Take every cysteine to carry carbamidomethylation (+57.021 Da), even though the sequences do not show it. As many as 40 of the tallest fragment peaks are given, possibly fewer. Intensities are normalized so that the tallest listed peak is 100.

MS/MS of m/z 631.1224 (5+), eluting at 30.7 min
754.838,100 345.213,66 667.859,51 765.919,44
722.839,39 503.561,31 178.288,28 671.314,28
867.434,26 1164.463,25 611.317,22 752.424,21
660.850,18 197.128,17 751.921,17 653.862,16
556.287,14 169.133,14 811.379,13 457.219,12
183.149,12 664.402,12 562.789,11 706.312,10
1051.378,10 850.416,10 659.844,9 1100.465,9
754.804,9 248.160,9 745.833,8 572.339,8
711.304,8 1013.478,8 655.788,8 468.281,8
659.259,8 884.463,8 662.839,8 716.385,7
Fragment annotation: {"y13++": 754.84, "y3+": 345.21, "b12++": 667.86, "b14++": 765.92, "y13-CH4SO++": 722.84, "y13+++": 503.56, "b6+": 671.31, "b8+": 867.43, "b11++": 611.32, "internal PV": 197.13, "b5+": 556.29, "internal PV-CO": 169.13, "y14++": 811.38, "b4+": 457.22, "internal PVKEPI": 664.40, "b10++": 562.79, "y12++": 706.31, "y8+": 850.42, "y2+": 248.16, "y13-H2O++": 745.83, "y6+": 572.34, "y9+": 1013.48, "y11++": 655.79, "internal KEPI": 468.28, "internal PTCHY": 659.26, "b13++": 716.39}
Candidate peptides:
* TFAHVDPVKEPIPVIPTCHYMM(ox)GGIPTK, probability 55%
* TFAHVDPVKEPIPVIPTCHYM(ox)MGGIPTK, probability 40%
The site of the modification is ambiguous.
From protein: Succinate dehydrogenase flavoprotein subunit (sdhA, P0AC43) | Taxon: Escherichia coli | Neutral mass: 3150.576 Da

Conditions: Origin (species): Escherichia coli. The study develops and validates false-discovery-rate estimation for protein-protein interactions identified by crosslinking mass spectrometry in E. coli. In this dataset, complexes affinity-purified from E. coli K12 strains with endogenously SPA-tagged RpoB, NusG or YacL were crosslinked with the photoactivatable crosslinker sulfo-SDA. Crosslinked peptides were separated by size exclusion and acquired per fraction in duplicate injections to map the binding site of YacL on RNA polymerase. Sample details: run type: fraction series; strain: K12; material: affinity pull-down eluate from cell lysate; genotype: SPA-tagged yacL; treatment: anti-FLAG pull-down, bait YacL; extract: sulfo-SDA crosslinked tryptic peptides, peptide size exclusion fraction; fraction: SEC fraction 06. The proteins had been digested by trypsin. Note that the instrument was Orbitrap Fusion Lumos.